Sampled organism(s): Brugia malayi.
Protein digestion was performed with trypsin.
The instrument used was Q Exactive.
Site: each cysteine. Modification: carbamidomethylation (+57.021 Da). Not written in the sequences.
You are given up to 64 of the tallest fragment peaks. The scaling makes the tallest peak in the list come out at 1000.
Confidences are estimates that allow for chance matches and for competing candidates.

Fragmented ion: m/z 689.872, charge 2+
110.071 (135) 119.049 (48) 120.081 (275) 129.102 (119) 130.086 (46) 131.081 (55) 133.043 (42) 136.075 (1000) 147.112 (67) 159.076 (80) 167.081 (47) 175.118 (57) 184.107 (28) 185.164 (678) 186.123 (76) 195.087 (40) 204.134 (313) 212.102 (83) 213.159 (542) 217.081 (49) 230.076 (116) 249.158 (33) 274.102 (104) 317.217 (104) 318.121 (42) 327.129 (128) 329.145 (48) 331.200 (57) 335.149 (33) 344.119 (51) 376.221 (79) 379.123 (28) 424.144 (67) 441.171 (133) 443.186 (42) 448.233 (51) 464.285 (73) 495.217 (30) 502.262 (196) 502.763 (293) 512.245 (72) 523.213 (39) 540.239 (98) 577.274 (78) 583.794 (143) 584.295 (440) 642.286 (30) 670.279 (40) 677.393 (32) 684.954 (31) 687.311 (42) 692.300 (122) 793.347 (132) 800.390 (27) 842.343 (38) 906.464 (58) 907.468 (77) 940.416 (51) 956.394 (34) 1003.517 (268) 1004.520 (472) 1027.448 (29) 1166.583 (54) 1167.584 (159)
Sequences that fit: {"VLYPNDNVFIGK": "99%"}
PTMs: none | Chemical formula: C65H99N15O18 | Theoretical neutral mass: 1377.7293 Da | Explained intensity: 61% | Protein: Alpha-1,4 glucan phosphorylase (bma-pygl-1, A0A0K0JKZ9) | Residues: 279-290 | Organism: Brugia malayi
Assigned peaks:
120.081 → imm(F)
129.102 → y1-H2O
130.086 → y1-NH3
136.075 → imm(Y)
147.112 → y1
184.107 → internal-PN-CO
185.164 → a2
186.123 → y2-H2O
204.134 → y2
212.102 → internal-PN
213.159 → b2
230.076 → internal-ND
317.217 → y3
327.129 → internal-PND
329.145 → internal-DNV
344.119 → internal-NDN
376.221 → b3
441.171 → internal-PNDN
443.186 → internal-NDNV
464.285 → y4
502.262 → y9²⁺
540.239 → internal-PNDNV
583.794 → y10²⁺
677.393 → y6
687.311 → internal-PNDNVF
906.464 → y8
1003.517 → y9
1166.583 → y10
Likely interfering peptide: TGDLGGHGTCSSFTDEICR/3 at m/z 690.63, with b2 159.076, y1 175.118, b3 274.102, y2 335.149, y3 448.233, y4 577.274, y5 692.300, y6 793.347, y7 940.416, y8 1027.448